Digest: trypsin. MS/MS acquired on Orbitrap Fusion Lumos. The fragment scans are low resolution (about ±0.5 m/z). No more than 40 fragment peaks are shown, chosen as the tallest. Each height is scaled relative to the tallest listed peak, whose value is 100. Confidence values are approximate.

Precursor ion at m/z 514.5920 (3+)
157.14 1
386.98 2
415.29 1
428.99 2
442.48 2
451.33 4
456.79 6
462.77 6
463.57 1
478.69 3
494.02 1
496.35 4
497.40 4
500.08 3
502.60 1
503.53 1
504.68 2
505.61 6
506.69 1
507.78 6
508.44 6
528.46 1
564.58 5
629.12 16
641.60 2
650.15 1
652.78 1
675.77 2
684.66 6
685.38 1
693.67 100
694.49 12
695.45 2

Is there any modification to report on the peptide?
No modifications to list.

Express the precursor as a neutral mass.
Computed: 1540.754 Da. Method: (m/z − 1.00728) × 3.

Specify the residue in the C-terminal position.
It is arginine (R).

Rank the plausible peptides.
GVEELLESMIHER
Probability: 99%

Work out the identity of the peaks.
386.98 [y6^2+]; 451.33 [y7^2+]; 462.77 [y11^3+]; 507.78 [y8^2+]; 564.58 [y9^2+]; 629.12 [y10^2+]; 693.67 [y11^2+]

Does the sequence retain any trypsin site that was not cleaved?
Missed cleavages: none.

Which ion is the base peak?
m/z 693.67 = y11^2+; the last 11 residues (EELLESMIHER), charge 2+.

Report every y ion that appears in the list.
y6, y7, y8, y9, y10 and y11.